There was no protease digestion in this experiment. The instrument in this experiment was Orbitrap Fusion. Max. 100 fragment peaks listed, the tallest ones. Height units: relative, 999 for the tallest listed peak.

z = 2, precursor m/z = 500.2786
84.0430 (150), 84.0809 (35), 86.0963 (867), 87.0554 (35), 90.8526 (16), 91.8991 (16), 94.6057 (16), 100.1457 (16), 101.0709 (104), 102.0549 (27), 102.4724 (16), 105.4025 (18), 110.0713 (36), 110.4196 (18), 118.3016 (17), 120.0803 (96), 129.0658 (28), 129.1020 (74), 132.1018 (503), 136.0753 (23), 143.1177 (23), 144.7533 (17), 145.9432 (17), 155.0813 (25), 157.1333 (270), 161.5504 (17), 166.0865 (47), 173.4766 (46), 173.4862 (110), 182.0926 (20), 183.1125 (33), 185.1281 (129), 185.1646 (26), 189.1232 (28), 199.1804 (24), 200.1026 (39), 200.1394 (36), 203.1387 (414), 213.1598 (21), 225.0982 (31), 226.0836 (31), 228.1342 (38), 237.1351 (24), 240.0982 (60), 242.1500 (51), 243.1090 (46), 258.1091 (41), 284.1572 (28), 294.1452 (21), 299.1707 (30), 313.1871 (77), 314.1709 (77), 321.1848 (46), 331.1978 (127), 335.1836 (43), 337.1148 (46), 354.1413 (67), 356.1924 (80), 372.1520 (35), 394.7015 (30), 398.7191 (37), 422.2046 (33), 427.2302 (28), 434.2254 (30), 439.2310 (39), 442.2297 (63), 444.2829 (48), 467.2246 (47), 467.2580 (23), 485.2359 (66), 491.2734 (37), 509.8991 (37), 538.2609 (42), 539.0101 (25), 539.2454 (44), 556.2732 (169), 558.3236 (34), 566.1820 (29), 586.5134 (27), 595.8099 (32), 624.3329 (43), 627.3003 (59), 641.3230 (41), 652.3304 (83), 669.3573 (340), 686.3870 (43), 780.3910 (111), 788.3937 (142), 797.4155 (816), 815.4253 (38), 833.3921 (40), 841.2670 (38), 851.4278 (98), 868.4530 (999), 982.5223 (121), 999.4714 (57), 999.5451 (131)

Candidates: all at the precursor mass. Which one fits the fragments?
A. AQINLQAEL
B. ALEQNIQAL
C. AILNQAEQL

Candidate B. In terms of matched b and y ions, the counts are 5 for A, 14 for B and 4 for C.

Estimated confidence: 95%
Interpreted peaks: 84.0430 is imm. E-H2O, 86.0963 is imm. L/I, 87.0554 is imm. N, 101.0709 is imm. Q, 102.0549 is imm. E, 132.1018 is y1, 157.1333 is a2, 185.1281 is b2, 200.1026 is int QA, 200.1394 is int NI-CO, 203.1387 is y2, 228.1342 is int NI, 240.0982 is int EQ-H2O, 242.1500 is int IQ, 243.1090 is int QN, 258.1091 is int EQ, 313.1871 is y3-H2O, 314.1709 is b3, 331.1978 is y3, 354.1413 is int EQN-H2O, 356.1924 is int QNI, 372.1520 is int EQN, 427.2302 is int NIQA, 442.2297 is b4, 444.2829 is y4, 485.2359 is int LEQN, 491.2734 is p-H2O++, 538.2609 is b5-H2O, 539.2454 is b5-NH3, 556.2732 is b5, 558.3236 is y5, 652.3304 is b6-NH3, 669.3573 is b6, 686.3870 is y6, 780.3910 is b7-NH3, 797.4155 is b7, 815.4253 is y7, 851.4278 is b8-NH3, 868.4530 is b8, 999.5451 is p